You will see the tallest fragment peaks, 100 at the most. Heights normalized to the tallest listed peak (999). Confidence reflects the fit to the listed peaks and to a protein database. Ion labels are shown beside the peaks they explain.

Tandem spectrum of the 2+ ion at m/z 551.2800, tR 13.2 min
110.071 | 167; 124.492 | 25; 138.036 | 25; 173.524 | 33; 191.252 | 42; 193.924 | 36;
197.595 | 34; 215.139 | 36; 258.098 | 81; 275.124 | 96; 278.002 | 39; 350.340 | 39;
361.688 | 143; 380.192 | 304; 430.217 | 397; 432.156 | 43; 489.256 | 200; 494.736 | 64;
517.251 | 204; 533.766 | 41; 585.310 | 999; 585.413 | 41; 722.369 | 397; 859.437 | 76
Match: unassigned

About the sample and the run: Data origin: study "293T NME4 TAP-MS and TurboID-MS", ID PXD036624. Taxonomy: Homo sapiens. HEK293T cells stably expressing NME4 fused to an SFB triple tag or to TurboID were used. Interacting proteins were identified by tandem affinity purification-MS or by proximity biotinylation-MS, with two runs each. Recorded for this sample: strain: HEK293T; material: cells; treatment: bait: NME4. Enzyme: trypsin. Setup: Q Exactive HF, HCD.